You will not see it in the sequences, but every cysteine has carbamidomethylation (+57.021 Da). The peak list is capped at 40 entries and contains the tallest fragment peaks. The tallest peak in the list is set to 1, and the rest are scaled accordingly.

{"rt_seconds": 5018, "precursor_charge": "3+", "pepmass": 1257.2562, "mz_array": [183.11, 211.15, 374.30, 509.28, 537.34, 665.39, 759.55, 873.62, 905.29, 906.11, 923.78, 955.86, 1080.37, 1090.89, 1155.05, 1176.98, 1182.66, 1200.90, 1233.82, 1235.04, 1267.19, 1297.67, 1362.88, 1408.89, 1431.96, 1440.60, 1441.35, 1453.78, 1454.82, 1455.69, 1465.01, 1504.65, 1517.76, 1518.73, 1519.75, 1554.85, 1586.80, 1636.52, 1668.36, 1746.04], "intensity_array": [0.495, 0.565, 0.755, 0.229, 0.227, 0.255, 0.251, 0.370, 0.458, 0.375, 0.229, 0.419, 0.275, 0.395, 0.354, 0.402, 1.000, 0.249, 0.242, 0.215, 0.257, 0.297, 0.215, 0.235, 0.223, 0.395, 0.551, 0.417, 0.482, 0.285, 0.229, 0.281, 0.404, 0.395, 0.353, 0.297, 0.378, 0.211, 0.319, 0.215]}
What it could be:
* LLPLYYQGTQEGVEGIVTPGHPCYSLSACCM(ox)PR 60%
Observed mass: 3768.747 Da
Fragment ions: 1517.76 -> y(12) | 759.55 -> y(12) 2+ | 955.86 -> y(16) 2+ | 1440.60 -> y(26) 2+ | 1504.65 -> y(27) 2+ | 1080.37 -> y(9)-NH3 | 1636.52 -> y(13)-H2O | 1431.96 -> y(26)-NH3 2+ | 1518.73 -> y(12) iso1

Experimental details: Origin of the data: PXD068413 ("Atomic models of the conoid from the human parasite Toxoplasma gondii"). organism=Toxoplasma gondii. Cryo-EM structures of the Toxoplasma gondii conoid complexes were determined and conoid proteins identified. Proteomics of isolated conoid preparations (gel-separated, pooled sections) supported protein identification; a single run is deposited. Proteins were subjected to digestion with trypsin. Data acquired on Orbitrap Eclipse. Fragment tolerance: 0.5 m/z.